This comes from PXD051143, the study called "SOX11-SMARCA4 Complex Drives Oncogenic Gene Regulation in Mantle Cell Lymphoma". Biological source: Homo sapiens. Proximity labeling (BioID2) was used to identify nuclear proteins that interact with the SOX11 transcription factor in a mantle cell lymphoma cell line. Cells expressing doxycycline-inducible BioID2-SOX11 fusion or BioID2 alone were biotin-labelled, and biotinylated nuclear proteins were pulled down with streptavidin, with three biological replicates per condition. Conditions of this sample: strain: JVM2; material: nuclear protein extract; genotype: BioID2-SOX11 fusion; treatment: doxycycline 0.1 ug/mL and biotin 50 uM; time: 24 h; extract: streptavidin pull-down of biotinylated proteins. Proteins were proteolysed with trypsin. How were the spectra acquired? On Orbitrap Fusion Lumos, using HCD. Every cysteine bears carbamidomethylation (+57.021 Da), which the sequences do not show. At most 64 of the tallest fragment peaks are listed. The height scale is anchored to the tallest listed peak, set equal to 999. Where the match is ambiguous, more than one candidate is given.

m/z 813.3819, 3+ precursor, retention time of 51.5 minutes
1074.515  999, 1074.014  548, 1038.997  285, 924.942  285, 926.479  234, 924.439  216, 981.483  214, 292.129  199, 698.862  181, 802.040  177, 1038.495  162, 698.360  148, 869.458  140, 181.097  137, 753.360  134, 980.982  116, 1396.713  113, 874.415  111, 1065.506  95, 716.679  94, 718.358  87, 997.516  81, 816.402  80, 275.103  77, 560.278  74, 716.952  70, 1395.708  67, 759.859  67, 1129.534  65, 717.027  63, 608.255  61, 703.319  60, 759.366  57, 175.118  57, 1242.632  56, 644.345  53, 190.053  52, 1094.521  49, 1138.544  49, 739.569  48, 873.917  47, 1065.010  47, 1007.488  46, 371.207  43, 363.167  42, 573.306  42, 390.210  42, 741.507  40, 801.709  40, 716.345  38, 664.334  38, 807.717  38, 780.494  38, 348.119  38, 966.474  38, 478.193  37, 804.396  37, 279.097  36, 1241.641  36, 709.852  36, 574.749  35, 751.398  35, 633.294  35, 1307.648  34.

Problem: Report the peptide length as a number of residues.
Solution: It has 21 residues.

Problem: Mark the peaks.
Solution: y1 175.118, b2-NH3 275.103, b2 292.129, b3 363.167, y3 390.210, b4 478.193, y10++ 574.749, y12++ 703.319, y19+++ 716.345, y19+++ M+1 716.679, y6 718.358, y13++ 759.859, parent-NH3+++ 807.717, y14++ 816.402, y15++ 873.917, y16++ 924.439, y16++ M+1 924.942, y17++ 980.982, y17++ M+1 981.483, y18++ 1038.495, y18++ M+1 1038.997, y19-H2O++ 1065.010, y19-NH3++ 1065.506, y19++ 1074.014, y19++ M+1 1074.515, y20-NH3++ 1129.534

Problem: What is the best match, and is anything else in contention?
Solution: {"YQADITDLLKEGEEDGRDQSR": "near certain, 99%"}